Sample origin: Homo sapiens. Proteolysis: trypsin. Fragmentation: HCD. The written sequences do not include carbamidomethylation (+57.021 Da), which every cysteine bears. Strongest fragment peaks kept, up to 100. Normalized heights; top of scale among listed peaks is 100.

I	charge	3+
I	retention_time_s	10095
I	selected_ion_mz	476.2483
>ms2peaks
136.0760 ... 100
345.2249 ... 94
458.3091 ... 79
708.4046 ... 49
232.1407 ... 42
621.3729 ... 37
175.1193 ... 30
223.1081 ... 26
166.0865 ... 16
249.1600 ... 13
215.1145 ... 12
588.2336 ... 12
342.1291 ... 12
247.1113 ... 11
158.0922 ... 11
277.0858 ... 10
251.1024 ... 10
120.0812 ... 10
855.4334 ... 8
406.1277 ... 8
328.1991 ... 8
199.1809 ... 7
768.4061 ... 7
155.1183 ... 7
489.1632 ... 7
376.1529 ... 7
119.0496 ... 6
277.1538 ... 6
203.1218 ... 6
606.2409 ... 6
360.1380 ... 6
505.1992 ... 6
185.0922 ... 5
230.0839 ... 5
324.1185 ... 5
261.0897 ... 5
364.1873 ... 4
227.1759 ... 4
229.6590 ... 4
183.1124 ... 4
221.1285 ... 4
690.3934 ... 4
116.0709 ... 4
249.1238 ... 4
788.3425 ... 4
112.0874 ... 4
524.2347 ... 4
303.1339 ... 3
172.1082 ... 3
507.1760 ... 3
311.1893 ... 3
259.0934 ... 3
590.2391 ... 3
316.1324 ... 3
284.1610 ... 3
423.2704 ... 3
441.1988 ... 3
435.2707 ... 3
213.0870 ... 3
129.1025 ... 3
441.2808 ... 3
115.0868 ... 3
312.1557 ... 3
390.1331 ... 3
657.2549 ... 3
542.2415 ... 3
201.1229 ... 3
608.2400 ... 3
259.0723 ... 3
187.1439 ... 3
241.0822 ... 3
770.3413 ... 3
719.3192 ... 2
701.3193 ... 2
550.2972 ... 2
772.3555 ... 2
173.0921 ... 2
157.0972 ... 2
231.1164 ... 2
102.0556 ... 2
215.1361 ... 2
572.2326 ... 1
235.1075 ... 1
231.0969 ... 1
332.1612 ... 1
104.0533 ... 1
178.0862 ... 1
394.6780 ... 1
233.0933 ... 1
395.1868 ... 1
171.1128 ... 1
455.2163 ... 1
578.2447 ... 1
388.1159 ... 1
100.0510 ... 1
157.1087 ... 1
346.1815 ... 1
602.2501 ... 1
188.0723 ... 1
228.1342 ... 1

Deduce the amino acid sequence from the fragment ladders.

At charge 3+, a precursor m/z of 476.2483 gives a neutral mass of 1425.723 Da.

Here is the y series, read from the C-terminus and starting from water plus a proton (19.018):
y1 175.1193: +156.1015 = R
y2 232.1407: +57.0214 = G
y3 345.2249: +113.0842 = L/I
y4 458.3091: +113.0842 = L/I
y5 621.3729: +163.0638 = Y
y6 708.4046: +87.0317 = S
End of the y ladder to MH+: 718.33 = a gap, left open

b series, read from the N-terminus, beginning at a proton (1.007):
b2 247.1113: +246.1040 = a gap that may be M(+15.99) + V (this step gives no order)
b3 376.1529: +129.0416 = E
b4 505.1992: +129.0463 = E
b5 606.2409: +101.0417 = T

The complement of y 708.4046 lies 113.09 from b 606.2409: L/I

Partial sequence: [gap 246.1040]EETLSYLLGR. Read L as L or I.

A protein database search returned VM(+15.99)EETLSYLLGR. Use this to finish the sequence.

246.1040 = VM(+15.99) (calculated 246.104)
The whole peptide comes to 1425.717 Da, against 1425.723 measured.

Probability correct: 0.99
Matched peaks:
- 102.0556: Imm-E
- 104.0533: Imm-M
- 112.0874: Imm-R-NH3
- 136.0760: Imm-Y
- 157.1087: y1-H2O
- 158.0922: y1-NH3
- 171.1128: int LG
- 175.1193: y1
- 183.1124: b2-CH4SO
- 199.1809: int LL-CO
- 201.1229: int LS
- 213.0870: int ET-H2O
- 215.1145: y2-NH3
- 223.1081: int SY-CO
- 227.1759: int LL
- 229.6590: y4(2+)
- 231.0969: int ET
- 232.1407: y2
- 233.0933: int SY-H2O
- 241.0822: int EE-H2O
- 247.1113: b2
- 249.1600: int YL-CO
- 251.1024: int SY
- 259.0934: int EE
- 277.0858: int M(+15.99)E
- 277.1538: int YL
- 311.1893: y5(2+)
- 312.1557: b3-CH4SO
- 328.1991: y3-NH3
- 342.1291: int EET-H2O
- 345.2249: y3
- 360.1380: int EET
- 364.1873: int LSY
- 376.1529: b3
- 388.1159: int M(+15.99)EE-H2O
- 406.1277: int M(+15.99)EE
- 441.1988: b4-CH4SO
- 441.2808: y4-NH3
- 458.3091: y4
- 505.1992: b4
- 507.1760: int M(+15.99)EET
- 588.2336: b5-H2O
- 606.2409: b5
- 621.3729: y5
- 690.3934: y6-H2O
- 701.3193: b6-H2O
- 708.4046: y6